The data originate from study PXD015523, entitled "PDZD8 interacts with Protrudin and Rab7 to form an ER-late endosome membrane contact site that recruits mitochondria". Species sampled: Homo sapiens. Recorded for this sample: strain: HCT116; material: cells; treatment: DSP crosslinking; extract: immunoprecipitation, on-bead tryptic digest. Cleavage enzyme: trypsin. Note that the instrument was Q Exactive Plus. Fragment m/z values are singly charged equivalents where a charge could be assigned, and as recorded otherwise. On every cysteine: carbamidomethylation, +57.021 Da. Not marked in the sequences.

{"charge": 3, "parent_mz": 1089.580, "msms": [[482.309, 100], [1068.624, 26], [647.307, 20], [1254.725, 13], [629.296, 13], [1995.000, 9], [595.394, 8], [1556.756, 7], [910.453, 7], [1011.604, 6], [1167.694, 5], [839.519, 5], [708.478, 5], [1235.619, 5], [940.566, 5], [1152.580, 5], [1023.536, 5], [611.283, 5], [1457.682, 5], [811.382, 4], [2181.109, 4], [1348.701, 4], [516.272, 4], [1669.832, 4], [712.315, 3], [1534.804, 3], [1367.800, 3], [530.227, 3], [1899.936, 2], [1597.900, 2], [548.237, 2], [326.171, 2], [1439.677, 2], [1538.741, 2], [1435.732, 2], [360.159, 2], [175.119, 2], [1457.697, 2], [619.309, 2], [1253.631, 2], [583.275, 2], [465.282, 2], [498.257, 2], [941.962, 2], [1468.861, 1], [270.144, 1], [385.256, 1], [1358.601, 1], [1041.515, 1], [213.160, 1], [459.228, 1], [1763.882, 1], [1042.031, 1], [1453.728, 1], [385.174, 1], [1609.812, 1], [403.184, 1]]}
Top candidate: LMDSTVPDEIQEVVIETLSVGATMLLPPLR
Confidence in the match: 0.99
Mods: none | Calculated mass: 3265.7190 Da | Intensity explained: 81% | Backbone bonds with an ion: 19 of 29 | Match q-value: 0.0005 | Protein: Probable E3 ubiquitin-protein ligase HERC1 (HERC1, Q15751) | Residues: 829-858 | Order not fixed by the main ion series: L1-D3, S4-T5, P7-V13, P28-L29
What each peak is: 175.119 [y1], 385.256 [y3], 482.309 [y4], 595.394 [y5], 708.478 [y6], 839.519 [y7], 940.566 [y8], 1011.604 [y9], 1068.624 [y10], 1167.694 [y11], 1254.725 [y12], 1367.800 [y13], 1468.861 [y14], 1597.900 [y15], 360.159 [b3], 548.237 [b5], 647.307 [b6], 1457.682 [b13], 1556.756 [b14], 1669.832 [b15], 1899.936 [b17], 465.282 [y4-NH3], 530.227 [b5-H2O], 629.296 [b6-H2O], 1439.677 [b13-H2O], 1538.741 [b14-H2O], 1995.000 [b18-H2O], 2181.109 [b20-H2O], 619.309 [a6], 213.160 [internal VI], 403.184 [internal DSTV], 583.275 [internal PDEIQ], 712.315 [internal PDEIQE]